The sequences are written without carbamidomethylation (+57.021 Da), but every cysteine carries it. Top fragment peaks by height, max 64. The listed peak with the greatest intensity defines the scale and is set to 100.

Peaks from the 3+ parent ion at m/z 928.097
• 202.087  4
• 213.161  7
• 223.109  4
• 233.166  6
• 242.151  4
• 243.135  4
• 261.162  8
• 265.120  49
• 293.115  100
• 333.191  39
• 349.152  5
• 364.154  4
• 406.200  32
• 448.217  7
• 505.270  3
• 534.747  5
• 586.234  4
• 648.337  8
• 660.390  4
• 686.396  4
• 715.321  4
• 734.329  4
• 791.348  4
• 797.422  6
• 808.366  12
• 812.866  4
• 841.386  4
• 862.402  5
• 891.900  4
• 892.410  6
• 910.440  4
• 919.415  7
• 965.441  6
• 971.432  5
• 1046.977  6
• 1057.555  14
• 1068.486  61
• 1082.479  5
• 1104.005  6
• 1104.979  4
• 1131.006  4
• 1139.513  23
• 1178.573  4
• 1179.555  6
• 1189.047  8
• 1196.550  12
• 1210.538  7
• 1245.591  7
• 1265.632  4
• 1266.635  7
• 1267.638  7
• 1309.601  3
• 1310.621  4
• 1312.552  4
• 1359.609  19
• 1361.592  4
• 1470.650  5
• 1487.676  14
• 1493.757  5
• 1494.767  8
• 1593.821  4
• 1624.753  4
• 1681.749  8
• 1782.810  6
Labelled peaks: 333.19: y3, 448.22: y4, 648.34: y6, 808.37: y7, 971.43: y8, 1068.49: y9, 534.75: y9^2+, 1196.55: y10, 1359.61: y11, 1487.68: y12, 812.87: y13^2+, 1681.75: y14, 841.39: y14^2+, 1782.81: y15, 891.90: y15^2+, 965.44: y16^2+, 1046.98: y17^2+, 1104.01: y18^2+, 1139.51: y19^2+, 1189.05: y20^2+, 1245.59: y21^2+, 293.12: b2, 406.20: b3, 505.27: b4, 791.35: y7-17, 1470.65: y12-17, 1131.01: y19-17^2+, 265.12: a2, 213.16: int. LV, 243.14: int. EL, 349.15: int. ANY, 892.41: y15^2+ M+1
Leading candidate: YELVANYFTGHQYQPYCSIDGTR [0.99]
Modified residues: only the fixed ones
Calculated mass: 2781.2493 Da
Explained intensity: 75%
Neutral mass: 2781.269 Da
Peptide ends: one end was not made by the enzyme
Residues whose order the peaks leave open: Y1-E2, S18-I19, G21-R23

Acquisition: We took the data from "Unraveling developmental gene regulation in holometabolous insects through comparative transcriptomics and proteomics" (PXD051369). Sample organism: Bombyx mori. Sample details: material: whole animal; time: egg, freshly laid (white); stage: egg. The digestion used trypsin. These are HCD spectra acquired on Orbitrap Exploris 480.